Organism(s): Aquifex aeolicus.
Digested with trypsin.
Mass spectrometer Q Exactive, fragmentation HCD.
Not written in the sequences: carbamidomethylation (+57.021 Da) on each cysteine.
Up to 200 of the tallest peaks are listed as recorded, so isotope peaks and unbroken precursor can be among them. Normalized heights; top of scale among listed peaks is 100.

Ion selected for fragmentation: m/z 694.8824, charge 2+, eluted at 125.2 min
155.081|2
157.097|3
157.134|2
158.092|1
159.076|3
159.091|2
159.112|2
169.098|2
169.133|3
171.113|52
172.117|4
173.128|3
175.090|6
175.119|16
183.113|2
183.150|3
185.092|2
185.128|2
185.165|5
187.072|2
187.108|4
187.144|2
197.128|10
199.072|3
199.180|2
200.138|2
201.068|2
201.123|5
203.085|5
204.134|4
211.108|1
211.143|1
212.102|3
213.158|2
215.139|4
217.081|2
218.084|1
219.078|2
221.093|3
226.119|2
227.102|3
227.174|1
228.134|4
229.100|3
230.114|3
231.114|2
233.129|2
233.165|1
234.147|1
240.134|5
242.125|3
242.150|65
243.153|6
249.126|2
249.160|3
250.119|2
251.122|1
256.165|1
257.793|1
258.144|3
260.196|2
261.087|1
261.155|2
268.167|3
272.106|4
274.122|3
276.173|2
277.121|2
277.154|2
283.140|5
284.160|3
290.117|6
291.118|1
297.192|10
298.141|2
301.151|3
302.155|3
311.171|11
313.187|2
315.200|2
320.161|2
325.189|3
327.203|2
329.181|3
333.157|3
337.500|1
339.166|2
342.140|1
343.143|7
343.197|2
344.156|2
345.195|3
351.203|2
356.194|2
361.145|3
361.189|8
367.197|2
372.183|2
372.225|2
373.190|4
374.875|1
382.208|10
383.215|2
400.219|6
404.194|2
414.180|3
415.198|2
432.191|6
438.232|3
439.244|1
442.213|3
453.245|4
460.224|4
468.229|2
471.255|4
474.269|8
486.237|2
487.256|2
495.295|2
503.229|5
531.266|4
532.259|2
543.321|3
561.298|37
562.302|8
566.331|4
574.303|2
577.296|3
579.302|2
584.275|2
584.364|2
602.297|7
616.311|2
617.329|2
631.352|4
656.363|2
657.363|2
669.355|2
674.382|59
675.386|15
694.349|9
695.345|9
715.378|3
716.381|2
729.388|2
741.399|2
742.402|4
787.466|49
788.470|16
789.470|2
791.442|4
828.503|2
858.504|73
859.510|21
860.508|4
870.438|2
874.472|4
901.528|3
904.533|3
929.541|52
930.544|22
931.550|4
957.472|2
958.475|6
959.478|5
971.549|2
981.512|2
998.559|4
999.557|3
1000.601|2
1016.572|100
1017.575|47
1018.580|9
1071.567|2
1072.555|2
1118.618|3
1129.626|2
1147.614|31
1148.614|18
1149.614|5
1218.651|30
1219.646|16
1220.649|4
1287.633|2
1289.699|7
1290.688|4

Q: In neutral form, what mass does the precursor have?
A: The expression (m/z − 1.00728) × 2 evaluates to 1387.750 Da.

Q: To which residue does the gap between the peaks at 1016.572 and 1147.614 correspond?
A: The gap amounts to 131.042; the matching residue is methionine (M) at residue mass 131.040.

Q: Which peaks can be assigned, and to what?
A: 157.134 (int AI-CO), 158.092 (y1-NH3), 159.076 (int SA), 171.113 (b2), 172.117 (b2 13C), 173.128 (int LS-CO), 175.090 (int AM-CO), 175.119 (y1), 183.113 (int LS-H2O), 185.128 (int AI), 187.072 (int GE), 199.180 (int IL-CO), 201.068 (int MS-H2O), 201.123 (int LS), 203.085 (int AM), 212.102 (int SAA-H2O), 219.078 (int MS), 227.174 (int IL), 230.114 (int SAA), 240.134 (int SLG-H2O), 242.150 (b3), 243.153 (b3 13C), 256.165 (int AAI), 258.144 (int SLG), 272.106 (int AMS-H2O), 274.122 (int AAM), 290.117 (int AMS), 291.118 (int AMS 13C), 343.197 (int SAAI), 344.156 (y3-NH3), 345.195 (a4), 373.190 (b4), 442.213 (b5-H2O), 460.224 (b5), 474.269 (y4), 561.298 (y5), 562.302 (y5 13C), 574.303 (a7), 602.297 (b7), 674.382 (y6), 675.386 (y6 13C), 715.378 (b8), 716.381 (b8 13C), 787.466 (y7), 788.470 (y7 13C), 789.470 (y7 13C2), 858.504 (y8), 859.510 (y8 13C), 860.508 (y8 13C2), 929.541 (y9), 930.544 (y9 13C), 931.550 (y9 13C2), 998.559 (y10-H2O), 999.557 (y10-H2O 13C), 1016.572 (y10), 1017.575 (y10 13C), 1018.580 (y10 13C2), 1147.614 (y11), 1148.614 (y11 13C), 1149.614 (y11 13C2), 1218.651 (y12), 1219.646 (y12 13C), 1220.649 (y12 13C2), 1289.699 (y13)

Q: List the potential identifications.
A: VAAMSAAILSLGER, probability 99%

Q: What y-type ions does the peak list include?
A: y1, y4, y5, y6, y7, y8, y9, y10, y11, y12 and y13.

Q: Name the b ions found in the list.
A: b2, b3, b4, b5, b7 and b8.